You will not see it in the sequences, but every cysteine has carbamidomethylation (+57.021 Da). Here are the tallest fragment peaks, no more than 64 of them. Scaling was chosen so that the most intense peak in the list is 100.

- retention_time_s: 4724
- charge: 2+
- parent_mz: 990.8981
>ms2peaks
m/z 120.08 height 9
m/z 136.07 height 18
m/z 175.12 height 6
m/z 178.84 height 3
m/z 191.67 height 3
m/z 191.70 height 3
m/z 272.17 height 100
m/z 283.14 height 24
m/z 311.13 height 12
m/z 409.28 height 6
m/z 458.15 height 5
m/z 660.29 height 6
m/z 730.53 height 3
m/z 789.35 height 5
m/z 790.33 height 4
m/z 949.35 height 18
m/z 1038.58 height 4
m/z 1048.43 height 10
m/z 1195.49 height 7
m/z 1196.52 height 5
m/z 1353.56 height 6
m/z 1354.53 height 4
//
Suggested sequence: YFSDDGTFVCEGESDPR
Posterior probability: 99%
Other possibilities: none close
Monoisotopic mass: 1979.7843 Da
Share of listed intensity explained: 83%
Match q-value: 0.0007
Peaks accounted for:
y_1 +R 175.12
y_2 +P 272.17
y_6 660.29
y_8 +CE 949.35
y_9 +V 1048.43
y_10 +F 1195.49
y_12 +GT 1353.56
b_2 +YF 311.13
a_2 283.14
immonium F 120.08
immonium Y 136.07

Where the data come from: Sample conditions: organism: Nicotiana benthamiana. The digestion used trypsin. Instrument and fragmentation method: Orbitrap Exploris 480, HCD.